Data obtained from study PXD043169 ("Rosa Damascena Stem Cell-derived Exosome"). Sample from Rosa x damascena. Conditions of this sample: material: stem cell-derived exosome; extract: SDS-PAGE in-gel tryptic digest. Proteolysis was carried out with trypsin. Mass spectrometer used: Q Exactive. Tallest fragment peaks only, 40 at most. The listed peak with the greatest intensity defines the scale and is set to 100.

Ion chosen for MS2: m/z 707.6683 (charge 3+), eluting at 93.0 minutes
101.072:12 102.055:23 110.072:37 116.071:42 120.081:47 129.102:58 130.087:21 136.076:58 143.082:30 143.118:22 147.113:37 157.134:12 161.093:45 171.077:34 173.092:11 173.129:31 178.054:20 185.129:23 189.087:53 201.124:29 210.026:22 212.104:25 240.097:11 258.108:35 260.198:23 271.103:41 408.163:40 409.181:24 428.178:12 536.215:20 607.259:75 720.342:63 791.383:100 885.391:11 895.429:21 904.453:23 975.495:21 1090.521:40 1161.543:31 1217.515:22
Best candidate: STSGPNTDSLADALAIAQHHD
Reliability: very high, 99%
Modifications: none
Molecular formula: C87H137N27O35
Calculated mass: 2119.9770 Da
Mass error: +2.8 ppm
Matched intensity: 63%
Backbone bonds with an ion: 11 of 20
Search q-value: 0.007
From protein: alpha-mannosidase (RchiOBHm_Chr2g0176481, A0A2P6S6P6)
Location: 391-411
Cleavage: one end was not made by the enzyme
Residues the ladder does not order: S1-T2, S3-L10, H20-D21
Annotated peaks: {"101.072": "immonium Q", "110.072": "immonium H", "157.134": "internal LA-CO", "161.093": "a2", "171.077": "b2-H2O", "173.129": "internal SL-CO", "185.129": "internal LA", "189.087": "b2", "201.124": "internal SL", "212.104": "internal PN", "258.108": "b3-H2O", "271.103": "y2", "408.163": "y3", "428.178": "internal PNTD", "536.215": "y4", "607.259": "y5", "720.342": "y6", "791.383": "y7", "904.453": "y8", "975.495": "y9", "1090.521": "y10", "1161.543": "y11", "1217.515": "b13"}